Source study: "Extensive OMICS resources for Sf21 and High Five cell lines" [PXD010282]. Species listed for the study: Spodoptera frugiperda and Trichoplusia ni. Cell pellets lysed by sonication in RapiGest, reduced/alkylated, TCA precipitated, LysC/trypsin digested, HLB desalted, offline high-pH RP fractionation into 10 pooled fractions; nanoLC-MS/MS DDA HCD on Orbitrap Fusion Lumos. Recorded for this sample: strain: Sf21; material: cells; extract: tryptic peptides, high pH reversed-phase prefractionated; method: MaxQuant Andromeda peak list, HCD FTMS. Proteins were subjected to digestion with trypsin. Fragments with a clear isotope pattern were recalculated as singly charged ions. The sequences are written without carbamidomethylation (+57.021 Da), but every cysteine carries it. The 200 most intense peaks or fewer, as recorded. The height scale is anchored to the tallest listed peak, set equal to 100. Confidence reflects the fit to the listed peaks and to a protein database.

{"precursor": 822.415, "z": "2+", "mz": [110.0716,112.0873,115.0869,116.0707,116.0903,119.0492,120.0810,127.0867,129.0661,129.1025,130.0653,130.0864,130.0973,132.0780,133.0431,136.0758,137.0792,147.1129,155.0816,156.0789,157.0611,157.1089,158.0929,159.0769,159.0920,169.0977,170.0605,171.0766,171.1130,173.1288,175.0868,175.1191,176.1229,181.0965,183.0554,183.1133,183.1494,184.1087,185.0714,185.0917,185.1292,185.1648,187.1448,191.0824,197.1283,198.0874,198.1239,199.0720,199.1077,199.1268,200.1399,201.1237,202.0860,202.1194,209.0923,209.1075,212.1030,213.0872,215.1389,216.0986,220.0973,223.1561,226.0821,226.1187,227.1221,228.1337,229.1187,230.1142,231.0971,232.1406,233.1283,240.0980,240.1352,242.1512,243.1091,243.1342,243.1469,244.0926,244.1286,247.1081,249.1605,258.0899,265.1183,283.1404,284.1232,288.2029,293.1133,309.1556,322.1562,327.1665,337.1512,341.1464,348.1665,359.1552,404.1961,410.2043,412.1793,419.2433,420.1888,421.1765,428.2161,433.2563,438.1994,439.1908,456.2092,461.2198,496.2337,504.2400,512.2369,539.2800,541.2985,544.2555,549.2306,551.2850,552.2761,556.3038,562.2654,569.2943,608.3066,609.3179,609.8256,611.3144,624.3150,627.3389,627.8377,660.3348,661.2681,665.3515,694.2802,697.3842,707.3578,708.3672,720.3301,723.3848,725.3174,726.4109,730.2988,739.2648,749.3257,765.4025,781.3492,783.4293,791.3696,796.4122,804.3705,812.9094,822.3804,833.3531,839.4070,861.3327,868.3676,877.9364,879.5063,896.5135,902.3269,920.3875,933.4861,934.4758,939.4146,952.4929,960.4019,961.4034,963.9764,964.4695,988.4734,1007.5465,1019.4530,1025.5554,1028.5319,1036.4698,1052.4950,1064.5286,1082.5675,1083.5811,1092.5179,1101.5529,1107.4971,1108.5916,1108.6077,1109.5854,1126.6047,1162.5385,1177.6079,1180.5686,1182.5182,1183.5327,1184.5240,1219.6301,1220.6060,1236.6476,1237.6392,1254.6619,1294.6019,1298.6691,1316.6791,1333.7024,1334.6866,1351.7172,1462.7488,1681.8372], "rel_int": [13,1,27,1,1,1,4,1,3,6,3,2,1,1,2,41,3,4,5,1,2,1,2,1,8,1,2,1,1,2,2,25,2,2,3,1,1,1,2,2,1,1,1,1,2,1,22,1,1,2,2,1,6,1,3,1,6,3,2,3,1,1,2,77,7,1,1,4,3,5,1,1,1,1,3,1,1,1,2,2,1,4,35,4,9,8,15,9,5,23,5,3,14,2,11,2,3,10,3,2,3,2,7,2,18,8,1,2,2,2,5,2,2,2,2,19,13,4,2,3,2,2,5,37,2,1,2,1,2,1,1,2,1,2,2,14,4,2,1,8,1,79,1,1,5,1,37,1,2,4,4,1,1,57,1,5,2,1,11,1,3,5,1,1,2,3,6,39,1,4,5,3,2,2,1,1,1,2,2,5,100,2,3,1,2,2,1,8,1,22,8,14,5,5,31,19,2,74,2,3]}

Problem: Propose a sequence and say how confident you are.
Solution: YEPQTELGVAHMLR
Estimated confidence: 99%

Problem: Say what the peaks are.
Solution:
y_1	175.1191
y_2	288.2029
y_3	419.2433
y_4	556.3038
y_5	627.3389
y_6	726.4109
y_7	783.4293
y_8	896.5135
y_9	1025.5554
y_10	1126.6047
y_11	1254.6619
y_12	1351.7172
b_2	293.1133
y_1-H2O	157.1089
y_1-NH3	158.0929
y_4-NH3	539.2800
y_9-H2O	1007.5465
y_10-H2O	1108.5916
y_10-NH3	1109.5854
y_11-H2O	1236.6476
y_12-H2O	1333.7024
y_12-NH3	1334.6866
y_13-H2O	1462.7488
b_6-H2O	730.2988
a_2	265.1183
int(LG)	171.1130
int(PQ-CO)	198.1239
int(QT-CO)	202.1194
int(QT-H2O)	212.1030
int(TE-H2O)	213.0872
int(EL-CO)	215.1389
int(PQ)	226.1187
int(GVA)	228.1337
int(QT)	230.1142
int(TE)	231.0971
int(EL)	243.1342
int(PQT-H2O)	309.1556
int(PQT)	327.1665
int(QTE-H2O)	341.1464
int(QTE)	359.1552
int(EPQT)	456.2092
int(PQTEL)	569.2943
imm. H	110.0716
imm. R-NH3	112.0873
imm. Y	136.0758
imm. Y+i	137.0792
y_1+i	176.1229
int(PQ-CO)+i	199.1268
int(PQ)+i	227.1221

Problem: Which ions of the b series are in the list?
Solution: b2.